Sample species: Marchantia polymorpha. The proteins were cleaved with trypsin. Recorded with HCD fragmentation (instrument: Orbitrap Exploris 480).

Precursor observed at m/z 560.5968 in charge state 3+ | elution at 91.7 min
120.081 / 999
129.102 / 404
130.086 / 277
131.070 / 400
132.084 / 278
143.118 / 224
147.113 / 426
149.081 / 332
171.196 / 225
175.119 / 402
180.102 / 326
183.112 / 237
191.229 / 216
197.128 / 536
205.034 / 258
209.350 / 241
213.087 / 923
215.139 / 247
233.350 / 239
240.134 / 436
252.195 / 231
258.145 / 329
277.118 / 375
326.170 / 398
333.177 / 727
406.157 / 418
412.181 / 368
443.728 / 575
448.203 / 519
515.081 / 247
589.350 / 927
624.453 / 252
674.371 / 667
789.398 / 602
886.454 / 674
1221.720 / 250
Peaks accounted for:
147.113 → y1 +K
333.177 → y3 +GE
448.203 → y4 +D
674.371 → y6 +LI
789.398 → y7 +D
886.454 → y8 +P
443.728 → y8++
258.145 → b3 +VSA
129.102 → y1-H2O
130.086 → y1-NH3
240.134 → b3-H2O
213.087 → internal PD
277.118 → internal FE
326.170 → internal PDL
120.081 → imm. F
Proposed sequence: VSAMFEEPDLIDGEK
Estimated confidence: 0.99
Runners-up: nothing close
Chemical formula: C73H114N16O27S
Intensity explained: 55%
Cleavages seen: 7 of 14
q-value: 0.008
Measured neutral mass: 1678.769 Da